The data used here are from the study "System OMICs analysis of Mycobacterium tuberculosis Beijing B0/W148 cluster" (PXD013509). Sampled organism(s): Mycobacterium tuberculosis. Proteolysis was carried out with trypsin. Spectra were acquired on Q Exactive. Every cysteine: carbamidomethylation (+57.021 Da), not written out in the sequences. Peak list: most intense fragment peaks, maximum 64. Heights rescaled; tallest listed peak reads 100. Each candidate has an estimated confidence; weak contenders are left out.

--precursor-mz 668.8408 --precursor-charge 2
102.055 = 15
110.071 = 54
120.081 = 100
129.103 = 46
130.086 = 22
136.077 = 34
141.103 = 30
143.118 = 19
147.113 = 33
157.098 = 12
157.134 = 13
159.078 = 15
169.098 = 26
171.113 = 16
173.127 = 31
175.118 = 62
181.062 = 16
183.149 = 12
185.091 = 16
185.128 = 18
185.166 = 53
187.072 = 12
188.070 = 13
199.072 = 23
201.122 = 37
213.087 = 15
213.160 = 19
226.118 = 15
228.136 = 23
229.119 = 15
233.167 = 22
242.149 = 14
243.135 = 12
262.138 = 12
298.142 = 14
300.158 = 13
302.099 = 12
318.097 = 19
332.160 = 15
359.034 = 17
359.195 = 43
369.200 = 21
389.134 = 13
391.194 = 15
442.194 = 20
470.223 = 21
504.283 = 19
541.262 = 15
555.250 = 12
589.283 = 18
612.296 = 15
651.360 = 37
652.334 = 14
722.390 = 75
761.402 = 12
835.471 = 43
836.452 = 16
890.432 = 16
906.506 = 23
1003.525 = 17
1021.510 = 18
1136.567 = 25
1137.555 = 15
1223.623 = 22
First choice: LSDDALAFLSER
Estimated confidence: confident
Theoretical neutral mass: 1335.6670 Da; Precursor mass error: +0.0 ppm; Intensity explained: 35%; Bond coverage: 8 of 11; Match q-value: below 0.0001; From protein: F420H(2)-dependent biliverdin reductase (Rv2074, P9WLL7); Neutral mass: 1335.667 Da; Stretches of unproven order: A7-F8, S10-E11
Peak assignments: {"imm. F": 120.081, "y_6+": 722.390, "y_1+": 175.118, "y_7+": 835.471, "b_2+": 201.122, "a_2+": 173.127, "y_10+": 1136.567, "y_8+": 906.506, "y_4+": 504.283, "y_9-H2O+": 1003.525, "imm. E": 102.055, "y_11++": 612.296, "y_3+": 391.194, "b_3-H2O+": 298.142, "internal SDDA": 389.134, "internal DAL": 300.158, "internal DDA": 302.099}